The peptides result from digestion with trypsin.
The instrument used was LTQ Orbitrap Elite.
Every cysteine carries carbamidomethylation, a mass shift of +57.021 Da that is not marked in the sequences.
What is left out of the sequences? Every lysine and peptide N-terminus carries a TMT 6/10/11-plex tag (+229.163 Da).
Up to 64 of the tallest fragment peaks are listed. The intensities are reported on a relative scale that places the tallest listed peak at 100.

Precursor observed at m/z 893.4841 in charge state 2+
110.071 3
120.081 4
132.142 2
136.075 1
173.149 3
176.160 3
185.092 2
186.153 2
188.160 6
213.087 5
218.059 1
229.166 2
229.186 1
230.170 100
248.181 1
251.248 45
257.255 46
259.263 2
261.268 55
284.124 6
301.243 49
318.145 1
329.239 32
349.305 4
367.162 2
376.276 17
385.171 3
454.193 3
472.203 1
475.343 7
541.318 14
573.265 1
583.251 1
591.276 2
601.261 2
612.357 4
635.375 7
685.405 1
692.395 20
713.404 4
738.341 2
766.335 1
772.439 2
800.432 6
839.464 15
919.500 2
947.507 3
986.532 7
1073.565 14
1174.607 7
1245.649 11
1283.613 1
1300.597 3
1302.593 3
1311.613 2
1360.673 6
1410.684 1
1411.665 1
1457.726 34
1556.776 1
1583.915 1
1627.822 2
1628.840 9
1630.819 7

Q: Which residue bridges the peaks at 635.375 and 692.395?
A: Observed 57.020, residue mass 57.021, matched to glycine (G).

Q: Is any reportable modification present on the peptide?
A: No.

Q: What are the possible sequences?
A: VPDATSFFGCVK
Certainty: very strong, 99%
Could also be: none close

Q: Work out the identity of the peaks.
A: intact tag 230.170 | a1 301.243 | y11 1457.726 | b1 329.239 | y4 692.395 | y1 376.276 | y5 839.464 | b3 541.318 | y7 1073.565 | y9 1245.649 | y8 1174.607 | y2 475.343 | y6 986.532 | y3 635.375 | int(PDA) 284.124 | y10 1360.673 | b6 800.432 | int(PD) 213.087 | imm. F 120.081 | b5 713.404 | b4 612.357 | int(PDAT) 385.171 | b7 947.507 | b10 1311.613 | int(PD-CO) 185.092 | a6 772.439 | a5 685.405 | int(PDATS) 472.203 | b11 1410.684 | int(GC) 218.059